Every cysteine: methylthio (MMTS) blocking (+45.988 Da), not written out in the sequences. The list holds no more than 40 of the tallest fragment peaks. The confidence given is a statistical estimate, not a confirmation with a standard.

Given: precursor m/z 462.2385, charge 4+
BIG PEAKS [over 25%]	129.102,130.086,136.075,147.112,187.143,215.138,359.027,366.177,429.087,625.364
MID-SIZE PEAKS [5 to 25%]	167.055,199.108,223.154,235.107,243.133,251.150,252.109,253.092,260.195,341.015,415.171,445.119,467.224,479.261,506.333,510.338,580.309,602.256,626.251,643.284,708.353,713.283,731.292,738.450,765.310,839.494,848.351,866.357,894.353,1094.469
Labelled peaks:
y(1)	147.112
y(2)	260.195
y(3) 2+	187.143
y(4)	510.338
y(5)	625.364
y(6)	738.450
y(7)	839.494
b(2)	243.133
y(1)-H2O	129.102
y(1)-NH3	130.086
a(2)	215.138
HI-CO internal	223.154
HI internal	251.150
DH internal	253.092
LDH internal	366.177
TLDH internal	467.224
LDHI internal	479.261
immonium Y	136.075
Candidate sequences:
1. LEENRDSYTLDHIIK 99%
Modified residues: none
Elemental formula: C80H128N22O28
Precursor mass error: -1.1 ppm
Matched intensity: 56%
Backbone bonds with an ion: 8 of 14
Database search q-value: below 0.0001
Protein match: Pescadillo homolog (NOP7, P53261)
Protein's organism: Saccharomyces cerevisiae
Neutral mass: 1844.925 Da
Stretches of unproven order: L1-E2, E3-Y8

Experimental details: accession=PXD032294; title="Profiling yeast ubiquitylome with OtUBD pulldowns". The sample comes from Saccharomyces cerevisiae. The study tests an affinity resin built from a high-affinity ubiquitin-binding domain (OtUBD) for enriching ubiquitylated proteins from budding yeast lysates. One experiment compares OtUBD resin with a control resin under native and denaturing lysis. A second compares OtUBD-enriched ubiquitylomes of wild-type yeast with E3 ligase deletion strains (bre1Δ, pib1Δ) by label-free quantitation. Sample conditions: material: whole cell lysate, affinity pulldown eluate; medium: YPD; time: mid-exponential phase. The peptides come from proteins digested with trypsin. The mass spectrometer was Q Exactive.